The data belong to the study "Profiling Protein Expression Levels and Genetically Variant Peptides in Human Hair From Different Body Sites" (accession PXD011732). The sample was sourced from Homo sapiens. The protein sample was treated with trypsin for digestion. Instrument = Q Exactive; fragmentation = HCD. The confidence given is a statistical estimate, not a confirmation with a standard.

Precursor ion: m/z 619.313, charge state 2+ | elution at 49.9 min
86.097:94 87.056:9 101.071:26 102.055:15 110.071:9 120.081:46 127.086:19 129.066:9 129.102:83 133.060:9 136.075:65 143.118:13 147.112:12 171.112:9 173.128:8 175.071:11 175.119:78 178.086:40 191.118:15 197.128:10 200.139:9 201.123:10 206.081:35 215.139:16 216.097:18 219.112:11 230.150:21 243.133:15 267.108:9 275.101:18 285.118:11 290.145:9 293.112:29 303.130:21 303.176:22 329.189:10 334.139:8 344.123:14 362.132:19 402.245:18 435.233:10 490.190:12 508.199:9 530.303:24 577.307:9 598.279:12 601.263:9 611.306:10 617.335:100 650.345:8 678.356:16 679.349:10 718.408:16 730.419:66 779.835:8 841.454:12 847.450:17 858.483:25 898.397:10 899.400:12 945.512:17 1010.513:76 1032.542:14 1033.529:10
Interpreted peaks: 175.119 y1; 303.176 y2; 402.245 y3; 530.303 y4; 617.335 y5; 730.419 y6; 858.483 y7; 945.512 y8; 1032.542 y9; 206.081 b1; 293.112 b2; 508.199 b4; 841.454 y7-NH3; 275.101 b2-H2O; 362.132 b3-H2O; 490.190 b4-H2O; 178.086 a1; 173.128 internal LS-CO; 175.071 internal SS; 201.123 internal LS; 216.097 internal SQ; 285.118 internal SSQ-H2O; 303.130 internal SSQ; 86.097 immonium L/I; 101.071 immonium Q; 136.075 immonium Y
Proposed sequence: (ac)-YSSQLSQVQR (confidence 0.90)
Modifications: acetylation on the N-terminus | Elemental formula: C52H84N16O19 | Calculated mass: 1236.6099 Da | Explained intensity: 57% | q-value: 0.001 | Organism: Homo sapiens | Order not shown by the fragments: none